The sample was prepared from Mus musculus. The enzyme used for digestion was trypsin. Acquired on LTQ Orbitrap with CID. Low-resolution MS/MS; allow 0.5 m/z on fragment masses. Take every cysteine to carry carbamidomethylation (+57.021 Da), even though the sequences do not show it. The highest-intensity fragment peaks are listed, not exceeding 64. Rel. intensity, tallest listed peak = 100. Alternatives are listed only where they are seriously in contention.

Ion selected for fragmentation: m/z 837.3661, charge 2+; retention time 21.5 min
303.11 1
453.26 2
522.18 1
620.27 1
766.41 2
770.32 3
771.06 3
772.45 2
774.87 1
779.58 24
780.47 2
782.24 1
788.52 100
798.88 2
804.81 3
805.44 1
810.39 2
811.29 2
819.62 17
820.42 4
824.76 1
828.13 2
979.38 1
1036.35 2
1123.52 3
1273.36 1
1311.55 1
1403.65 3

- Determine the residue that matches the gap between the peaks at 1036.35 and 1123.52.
  Difference 87.17, in line with serine (S) (residue mass 87.03).

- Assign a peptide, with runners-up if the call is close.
  RNS(+79.97)LSGSSTGSQEQR (prob. 0.95)

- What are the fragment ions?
  303.11 -> y(2)+, 453.26 -> b(4)-H3PO4+, 620.27 -> b(5)-H2O+, 788.52 -> parent-H3PO4++, 1036.35 -> y(10)+, 1123.52 -> y(11)+, 1403.65 -> y(13)+

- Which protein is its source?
  Serine/threonine-protein kinase WNK4 (Wnk4, Q80UE6), residues 1194 to 1208.

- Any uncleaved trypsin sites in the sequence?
  1 altogether: after R1.

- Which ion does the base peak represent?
  The peak at m/z 788.52 is parent-H3PO4++: the whole peptide after loss of phosphoric acid.